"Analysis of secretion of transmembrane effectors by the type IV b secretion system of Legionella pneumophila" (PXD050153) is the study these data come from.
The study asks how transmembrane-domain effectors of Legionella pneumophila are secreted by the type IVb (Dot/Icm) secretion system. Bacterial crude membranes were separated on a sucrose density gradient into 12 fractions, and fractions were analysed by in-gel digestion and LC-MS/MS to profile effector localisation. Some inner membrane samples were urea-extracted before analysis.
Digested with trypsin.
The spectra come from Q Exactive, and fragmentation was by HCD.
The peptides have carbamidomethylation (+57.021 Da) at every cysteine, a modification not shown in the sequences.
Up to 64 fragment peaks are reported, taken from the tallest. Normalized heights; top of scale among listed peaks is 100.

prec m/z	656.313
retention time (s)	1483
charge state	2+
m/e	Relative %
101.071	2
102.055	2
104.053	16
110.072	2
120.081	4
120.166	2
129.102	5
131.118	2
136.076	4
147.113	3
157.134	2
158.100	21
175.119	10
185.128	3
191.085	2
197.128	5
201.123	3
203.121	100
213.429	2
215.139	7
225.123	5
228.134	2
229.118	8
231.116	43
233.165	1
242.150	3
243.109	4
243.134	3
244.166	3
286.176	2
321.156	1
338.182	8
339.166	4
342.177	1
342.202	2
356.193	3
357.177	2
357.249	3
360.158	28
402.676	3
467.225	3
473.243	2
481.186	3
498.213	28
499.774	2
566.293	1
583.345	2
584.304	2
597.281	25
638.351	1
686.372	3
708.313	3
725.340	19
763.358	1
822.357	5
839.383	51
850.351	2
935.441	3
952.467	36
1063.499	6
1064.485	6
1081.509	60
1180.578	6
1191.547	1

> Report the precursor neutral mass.
From (m/z − 1.00728) × 2 we get 1310.611 Da.

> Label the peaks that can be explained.
- 175.12: y1
- 338.18: y2
- 498.21: y3
- 597.28: y4
- 725.34: y5
- 839.38: y6
- 952.47: y7
- 1081.51: y8
- 1180.58: y9
- 231.12: b2
- 360.16: b3
- 473.24: b4
- 321.16: y2-NH3
- 481.19: y3-NH3
- 708.31: y5-NH3
- 822.36: y6-NH3
- 935.44: y7-NH3
- 1063.50: y8-H2O
- 1064.49: y8-NH3
- 203.12: a2
- 201.12: internal-VE-CO
- 215.14: internal-EL-CO
- 225.12: internal-EL-H2O
- 228.13: internal-LN
- 229.12: internal-VE
- 243.11: internal-NQ
- 243.13: internal-EL
- 339.17: internal-ELN-H2O
- 342.18: internal-NQV
- 342.20: internal-VEL
- 356.19: internal-LNQ
- 357.18: internal-ELN
- 101.07: imm Q
- 102.06: imm E
- 104.05: imm M
- 136.08: imm Y

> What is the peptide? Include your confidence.
MVELNQVCYR [secure]